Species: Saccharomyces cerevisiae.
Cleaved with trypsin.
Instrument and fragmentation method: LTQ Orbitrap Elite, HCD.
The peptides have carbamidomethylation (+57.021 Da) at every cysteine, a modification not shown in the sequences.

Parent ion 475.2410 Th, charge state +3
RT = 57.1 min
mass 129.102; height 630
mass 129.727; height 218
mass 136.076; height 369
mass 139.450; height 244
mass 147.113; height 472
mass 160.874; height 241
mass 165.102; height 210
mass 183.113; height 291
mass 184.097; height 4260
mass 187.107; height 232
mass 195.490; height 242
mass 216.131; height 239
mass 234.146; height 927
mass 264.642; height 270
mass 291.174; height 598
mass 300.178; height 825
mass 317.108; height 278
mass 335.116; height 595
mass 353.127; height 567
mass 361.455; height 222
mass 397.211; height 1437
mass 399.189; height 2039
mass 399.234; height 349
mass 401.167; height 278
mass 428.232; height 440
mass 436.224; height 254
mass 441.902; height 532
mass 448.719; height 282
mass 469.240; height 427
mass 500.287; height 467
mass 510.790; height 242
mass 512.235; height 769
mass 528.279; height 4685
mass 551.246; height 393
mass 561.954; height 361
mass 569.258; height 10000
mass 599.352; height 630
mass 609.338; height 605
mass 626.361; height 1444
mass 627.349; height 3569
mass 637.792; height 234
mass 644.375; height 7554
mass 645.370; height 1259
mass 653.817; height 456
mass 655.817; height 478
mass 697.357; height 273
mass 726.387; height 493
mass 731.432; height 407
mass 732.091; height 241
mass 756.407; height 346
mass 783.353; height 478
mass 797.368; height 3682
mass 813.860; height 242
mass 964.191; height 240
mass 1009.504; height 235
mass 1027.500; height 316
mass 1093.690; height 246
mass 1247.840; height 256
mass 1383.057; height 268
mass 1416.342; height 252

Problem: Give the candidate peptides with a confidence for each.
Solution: LREEVK(+100.02)GDYSK
Confidence: 99%
Close rivals: nothing close

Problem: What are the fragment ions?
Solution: y1-H2O at 129.102, Imm-Y at 136.076, y1 at 147.113, y2-H2O at 216.131, y2 at 234.146, b4 2+ at 264.642, y3 at 397.211, y6 2+ at 399.189, b3 at 399.234, int. K(+100.02)GD at 401.167, b6 2+ at 428.232, y7 2+ at 448.719, precursor-H2O 3+ at 469.240, y4 at 512.235, b4 at 528.279, y5-H2O at 551.246, y5 at 569.258, a5 at 599.352, b5-H2O at 609.338, b5 at 627.349, y10 2+ at 655.817, y6 at 797.368, b8-H2O at 1009.504, b8 at 1027.500

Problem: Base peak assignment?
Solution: m/z 569.258 = y5; the last 5 residues (GDYSK), charge 1+.